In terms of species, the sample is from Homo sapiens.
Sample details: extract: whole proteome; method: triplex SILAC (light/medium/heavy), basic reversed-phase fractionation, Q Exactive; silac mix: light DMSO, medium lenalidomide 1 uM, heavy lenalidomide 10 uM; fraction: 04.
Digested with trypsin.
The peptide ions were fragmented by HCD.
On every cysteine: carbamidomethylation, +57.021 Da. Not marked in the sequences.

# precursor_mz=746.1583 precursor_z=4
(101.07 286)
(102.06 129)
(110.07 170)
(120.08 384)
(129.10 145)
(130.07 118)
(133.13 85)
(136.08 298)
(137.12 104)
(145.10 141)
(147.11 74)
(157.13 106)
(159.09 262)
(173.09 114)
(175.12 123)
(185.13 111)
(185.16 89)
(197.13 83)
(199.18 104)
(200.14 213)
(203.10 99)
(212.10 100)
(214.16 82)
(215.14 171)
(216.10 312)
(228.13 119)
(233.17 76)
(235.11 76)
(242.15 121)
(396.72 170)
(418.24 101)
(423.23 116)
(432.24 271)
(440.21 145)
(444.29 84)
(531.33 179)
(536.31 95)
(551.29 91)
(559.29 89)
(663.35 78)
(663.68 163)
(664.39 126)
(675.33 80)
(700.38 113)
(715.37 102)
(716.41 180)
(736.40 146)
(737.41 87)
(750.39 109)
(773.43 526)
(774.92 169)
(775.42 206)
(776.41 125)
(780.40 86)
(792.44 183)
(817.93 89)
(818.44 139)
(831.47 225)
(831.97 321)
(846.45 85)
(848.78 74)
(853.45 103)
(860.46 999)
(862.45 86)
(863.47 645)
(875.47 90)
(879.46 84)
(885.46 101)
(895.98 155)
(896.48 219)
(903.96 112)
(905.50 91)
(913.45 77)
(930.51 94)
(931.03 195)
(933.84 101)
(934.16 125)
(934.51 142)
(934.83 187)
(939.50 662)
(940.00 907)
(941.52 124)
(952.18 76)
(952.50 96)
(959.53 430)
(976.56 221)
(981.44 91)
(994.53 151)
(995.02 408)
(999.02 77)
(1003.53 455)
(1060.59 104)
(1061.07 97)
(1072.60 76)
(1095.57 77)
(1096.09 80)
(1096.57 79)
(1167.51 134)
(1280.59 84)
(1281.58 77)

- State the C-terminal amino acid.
  K = lysine.

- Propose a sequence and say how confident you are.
  LAQHTLQALQSELDSLRADNIKLFEK - 99%

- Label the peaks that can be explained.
  y(1) 147.11, y(3) 423.23, y(4) 536.31, y(14)++ 831.47, y(15)++ 895.98, y(16)++ 939.50, y(17)++ 1003.53, y(20)+++ 773.43, b(2) 185.13, b(5) 551.29, b(7) 792.44, b(7)++ 396.72, b(8) 863.47, b(8)++ 432.24, b(9) 976.56, y(1)-H2O 129.10, y(16)-H2O++ 930.51, y(17)-H2O++ 994.53, y(17)-NH3++ 995.02, b(7)-NH3 775.42, b(8)-NH3 846.45, b(9)-NH3 959.53, a(2) 157.13, imm. Q 101.07, imm. E 102.06, imm. H 110.07, imm. F 120.08, y(14)++ isotope 831.97, y(15)++ isotope 896.48, y(16)++ isotope 940.00
Further peaks fit a co-eluting peptide: FSPNLDSYGWLVSGGQSGLVR, charge 3, m/z 747.04; its peaks: y(1) 175.12, b(2) 235.11, y(4) 444.29, b(5) 559.29, y(7) 716.41, y(9) 860.46, b(10) 1167.51, b(11) 1280.59